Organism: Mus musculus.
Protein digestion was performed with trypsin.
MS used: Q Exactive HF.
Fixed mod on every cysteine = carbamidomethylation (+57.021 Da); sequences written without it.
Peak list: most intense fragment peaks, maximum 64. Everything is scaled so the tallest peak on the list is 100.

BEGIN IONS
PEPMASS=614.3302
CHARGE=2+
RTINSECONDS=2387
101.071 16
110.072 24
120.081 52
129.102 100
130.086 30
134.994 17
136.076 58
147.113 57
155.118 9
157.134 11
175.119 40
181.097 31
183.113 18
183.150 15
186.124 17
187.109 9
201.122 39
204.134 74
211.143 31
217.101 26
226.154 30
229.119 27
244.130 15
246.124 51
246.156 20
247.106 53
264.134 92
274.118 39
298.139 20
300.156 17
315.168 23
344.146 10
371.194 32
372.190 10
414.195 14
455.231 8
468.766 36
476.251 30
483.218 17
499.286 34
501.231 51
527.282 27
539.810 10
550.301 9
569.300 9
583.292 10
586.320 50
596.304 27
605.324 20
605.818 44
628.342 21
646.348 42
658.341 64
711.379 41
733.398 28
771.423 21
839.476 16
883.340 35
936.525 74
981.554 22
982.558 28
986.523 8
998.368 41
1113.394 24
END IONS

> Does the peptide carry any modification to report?
No.

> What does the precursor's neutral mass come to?
1226.646 Da, found by subtracting 1.00728 from the m/z and multiplying the difference by 2.

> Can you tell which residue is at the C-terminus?
Lysine, symbol K.

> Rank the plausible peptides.
QYPKFNFVGK
How sure: 0.99

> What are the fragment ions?
* 129.102 = y1-H2O
* 264.134 = a2
* 936.525 = y8
* 204.134 = y2
* 136.076 = imm. Y
* 147.113 = y1
* 120.081 = imm. F
* 605.818 = precursor-NH3^2+
* 711.379 = y6
* 274.118 = b2-H2O
* 468.766 = y8^2+
* 130.086 = y1-NH3
* 733.398 = int PKFNFV
* 605.324 = precursor-H2O^2+
* 186.124 = y2-H2O
* 101.071 = a1
* 839.476 = y7
* 187.109 = y2-NH3
* 550.301 = y9^2+

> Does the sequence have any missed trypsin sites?
The number of missed sites is 1: after K4.

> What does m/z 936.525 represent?
Peak m/z 936.525 -> y8: the last 8 residues (PKFNFVGK), charge 1+.

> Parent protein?
KH domain-containing, RNA-binding, signal transduction-associated protein 1 (Khdrbs1, Q60749), residues 166 to 175; the same sequence is also encoded elsewhere (other genes: 1).